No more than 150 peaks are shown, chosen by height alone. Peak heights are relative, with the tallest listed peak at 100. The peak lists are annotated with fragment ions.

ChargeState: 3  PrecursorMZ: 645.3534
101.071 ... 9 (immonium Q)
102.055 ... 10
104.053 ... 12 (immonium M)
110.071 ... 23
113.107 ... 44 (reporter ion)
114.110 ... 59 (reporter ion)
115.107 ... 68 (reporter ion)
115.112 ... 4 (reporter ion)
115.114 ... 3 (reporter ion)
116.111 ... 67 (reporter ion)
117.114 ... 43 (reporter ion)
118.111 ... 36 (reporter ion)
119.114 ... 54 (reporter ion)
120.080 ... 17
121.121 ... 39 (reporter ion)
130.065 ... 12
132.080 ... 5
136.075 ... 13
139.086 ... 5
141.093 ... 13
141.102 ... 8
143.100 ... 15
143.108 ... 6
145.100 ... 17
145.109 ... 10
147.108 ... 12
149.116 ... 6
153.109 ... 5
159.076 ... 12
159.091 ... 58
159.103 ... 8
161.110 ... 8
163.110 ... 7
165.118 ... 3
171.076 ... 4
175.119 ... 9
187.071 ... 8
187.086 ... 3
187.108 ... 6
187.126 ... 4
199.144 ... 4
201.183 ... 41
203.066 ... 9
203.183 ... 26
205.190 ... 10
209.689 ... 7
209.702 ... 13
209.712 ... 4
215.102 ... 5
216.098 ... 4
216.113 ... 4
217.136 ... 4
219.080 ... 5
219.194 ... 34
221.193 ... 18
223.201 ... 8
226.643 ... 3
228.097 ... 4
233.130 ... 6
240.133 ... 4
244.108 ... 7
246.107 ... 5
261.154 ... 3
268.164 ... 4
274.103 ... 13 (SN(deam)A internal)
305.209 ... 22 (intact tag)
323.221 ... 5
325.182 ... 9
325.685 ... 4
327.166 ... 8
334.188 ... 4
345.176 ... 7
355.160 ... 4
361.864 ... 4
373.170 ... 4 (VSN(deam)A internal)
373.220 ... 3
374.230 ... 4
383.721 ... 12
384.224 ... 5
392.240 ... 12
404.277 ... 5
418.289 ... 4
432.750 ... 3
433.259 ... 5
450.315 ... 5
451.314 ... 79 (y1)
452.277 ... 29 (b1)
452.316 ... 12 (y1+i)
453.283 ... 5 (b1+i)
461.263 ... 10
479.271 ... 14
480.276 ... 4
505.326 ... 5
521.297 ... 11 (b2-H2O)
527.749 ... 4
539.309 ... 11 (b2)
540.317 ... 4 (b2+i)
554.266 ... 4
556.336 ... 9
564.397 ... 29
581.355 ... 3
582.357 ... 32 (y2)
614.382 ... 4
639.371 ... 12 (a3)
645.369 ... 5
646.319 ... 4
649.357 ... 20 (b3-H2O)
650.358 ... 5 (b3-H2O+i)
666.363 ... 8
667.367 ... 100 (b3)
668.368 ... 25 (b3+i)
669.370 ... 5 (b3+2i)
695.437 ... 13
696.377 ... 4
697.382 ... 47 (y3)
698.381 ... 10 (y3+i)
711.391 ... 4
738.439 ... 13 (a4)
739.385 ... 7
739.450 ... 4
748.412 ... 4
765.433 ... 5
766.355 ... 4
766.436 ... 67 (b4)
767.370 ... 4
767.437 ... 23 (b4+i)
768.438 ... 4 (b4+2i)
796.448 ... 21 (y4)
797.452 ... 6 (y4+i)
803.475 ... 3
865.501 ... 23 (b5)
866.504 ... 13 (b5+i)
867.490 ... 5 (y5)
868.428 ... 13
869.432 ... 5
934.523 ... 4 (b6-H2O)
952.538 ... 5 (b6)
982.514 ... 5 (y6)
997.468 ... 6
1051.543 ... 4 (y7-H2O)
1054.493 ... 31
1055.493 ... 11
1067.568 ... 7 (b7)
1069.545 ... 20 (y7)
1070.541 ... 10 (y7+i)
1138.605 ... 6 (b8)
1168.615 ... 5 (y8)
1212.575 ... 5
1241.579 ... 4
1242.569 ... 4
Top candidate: (itraq8)-FSQVVSN(deam)AVDMK(itraq8)
Confidence: high
Alternative assignments: -
Modifications: an iTRAQ 8-plex tag on the N-terminus, deamidation on N7 and an iTRAQ 8-plex tag on K12
Elemental formula: C71[13C]14H140N20[15N]2O26S
Intensity explained: 56%
Backbone bonds with an ion: 11 of 11
Measured neutral mass: 1933.038 Da
Residues the ladder does not order: none

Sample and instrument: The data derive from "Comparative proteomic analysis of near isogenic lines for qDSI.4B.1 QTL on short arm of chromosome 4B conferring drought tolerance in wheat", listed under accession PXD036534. The biological source of the sample is Triticum aestivum. Near-isogenic wheat lines differing at the drought tolerance QTL qDSI.4B.1 on chromosome 4BS (tolerant versus susceptible isolines) were grown under well-watered or drought stress conditions, and flag leaves were sampled 7 days after anthesis. Leaf proteomes were compared by iTRAQ 8-plex labelling to find proteins behind the tolerance, with three biological replicates. Flag leaf protein extracted in SDS buffer, chloroform/methanol precipitated, trypsin digested, reduced/alkylated (TCEP/MMTS), iTRAQ 8-plex labelled and pooled; high-pH C18 fractionation into 12 fractions; nanoLC C18 on Q Exactive HF, data-dependent MS/MS. Experimental condition: strain: near-isogenic line pair qDSI.4B.1-8; material: flag leaf; time: 7 days after anthesis; fraction: 8. Proteolysis was carried out with trypsin. The instrument in this experiment was Q Exactive HF.